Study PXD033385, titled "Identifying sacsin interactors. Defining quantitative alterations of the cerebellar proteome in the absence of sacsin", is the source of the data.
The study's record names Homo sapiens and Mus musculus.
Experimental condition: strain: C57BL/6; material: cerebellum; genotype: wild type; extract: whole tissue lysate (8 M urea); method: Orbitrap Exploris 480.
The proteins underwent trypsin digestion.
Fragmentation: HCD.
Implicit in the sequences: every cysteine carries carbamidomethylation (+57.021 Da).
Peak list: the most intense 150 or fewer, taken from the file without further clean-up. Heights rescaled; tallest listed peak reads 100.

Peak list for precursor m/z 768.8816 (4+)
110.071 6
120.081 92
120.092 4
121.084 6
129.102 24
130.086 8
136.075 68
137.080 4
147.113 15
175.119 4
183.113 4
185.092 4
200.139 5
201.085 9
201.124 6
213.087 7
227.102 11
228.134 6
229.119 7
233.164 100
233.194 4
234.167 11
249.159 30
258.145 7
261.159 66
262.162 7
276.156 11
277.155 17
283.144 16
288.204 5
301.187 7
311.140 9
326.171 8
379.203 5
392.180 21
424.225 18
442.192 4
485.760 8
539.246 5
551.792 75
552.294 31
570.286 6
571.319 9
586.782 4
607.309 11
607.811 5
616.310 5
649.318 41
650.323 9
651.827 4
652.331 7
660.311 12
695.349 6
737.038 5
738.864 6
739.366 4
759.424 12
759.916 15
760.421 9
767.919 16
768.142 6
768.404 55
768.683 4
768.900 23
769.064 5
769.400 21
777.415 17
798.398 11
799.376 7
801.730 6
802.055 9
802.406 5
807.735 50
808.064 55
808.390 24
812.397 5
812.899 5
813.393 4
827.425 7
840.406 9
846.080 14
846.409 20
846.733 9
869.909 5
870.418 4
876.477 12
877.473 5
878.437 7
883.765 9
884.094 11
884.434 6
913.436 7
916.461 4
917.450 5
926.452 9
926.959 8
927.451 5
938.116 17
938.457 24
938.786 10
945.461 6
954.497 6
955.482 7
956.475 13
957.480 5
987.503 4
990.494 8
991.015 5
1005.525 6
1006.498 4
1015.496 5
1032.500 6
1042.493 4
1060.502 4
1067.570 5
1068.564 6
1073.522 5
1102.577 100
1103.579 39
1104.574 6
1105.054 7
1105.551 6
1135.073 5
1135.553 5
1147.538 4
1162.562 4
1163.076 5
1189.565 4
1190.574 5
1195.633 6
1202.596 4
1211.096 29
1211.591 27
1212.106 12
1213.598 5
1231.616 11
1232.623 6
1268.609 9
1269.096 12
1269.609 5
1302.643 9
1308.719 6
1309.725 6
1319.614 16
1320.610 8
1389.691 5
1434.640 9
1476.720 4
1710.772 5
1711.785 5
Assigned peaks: 147.11 y1, 276.16 y2, 649.32 y5, 777.42 y6, 876.48 y7, 1005.53 y8, 1102.58 y9, 551.79 y9²⁺, 1231.62 y10, 616.31 y10²⁺, 1302.64 y11, 651.83 y11²⁺, 1389.69 y12, 695.35 y12²⁺, 1476.72 y13, 738.86 y13²⁺, 812.40 y14²⁺, 869.91 y15²⁺, 926.45 y16²⁺, 990.49 y17²⁺, 1105.05 y19²⁺, 737.04 y19³⁺, 1162.56 y20²⁺, 1211.10 y21²⁺, 807.74 y21³⁺, 1268.61 y22²⁺, 846.08 y22³⁺, 883.77 y23³⁺, 938.12 y24³⁺, 261.16 b2, 424.23 b3, 652.33 b5, 129.10 y1-H2O, 130.09 y1-NH3, 258.15 y2-H2O, 987.50 y8-H2O, 1213.60 y10-H2O, 607.31 y10-H2O²⁺, 917.45 y16-H2O²⁺, 233.16 a2, 185.09 int(DP-CO), 201.09 int(AE), 201.12 int(LD-CO), 213.09 int(DP), 227.10 int(EP), 229.12 int(LD), 249.16 int(YL-CO), 277.16 int(YL), 283.14 int(FY-CO), 311.14 int(FY), 326.17 int(LDP), 392.18 int(YLD), 442.19 int(PDTQ), 539.25 int(FYLD), 570.29 int(PDTQK), 120.08 immonium F, 136.08 immonium Y, 121.08 immonium F M+1, 137.08 immonium Y M+1, 234.17 a2 M+1, 262.16 b2 M+1, 552.29 y9²⁺ M+1, 607.81 y10-H2O²⁺ M+1, 650.32 y5 M+1, 739.37 y13²⁺ M+1, 808.06 y21³⁺ M+1, 812.90 y14²⁺ M+1, 846.41 y22³⁺ M+1, 870.42 y15²⁺ M+1, 877.47 y7 M+1, 884.09 y23³⁺ M+1, 884.43 y23³⁺ M+2, 926.96 y16²⁺ M+1, 938.46 y24³⁺ M+1, 938.79 y24³⁺ M+2, 1103.58 y9 M+1, 1104.57 y9 M+2, 1105.55 y19²⁺ M+1, 1211.59 y21²⁺ M+1, 1232.62 y10 M+1
ID: LFYLDPDTQKLDFSSAEPEVKPFEEK (secure)
Mods: none
Chemical formula: C142H210N30O46
Theoretical neutral mass: 3071.5015 Da
Error: -1.4 ppm
Cleavages seen: 21 of 25
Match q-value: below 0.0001
Organism: Mus musculus
Neutral mass: 3071.497 Da
Stretches of unproven order: L1-F2, T8-Q9, P22-E24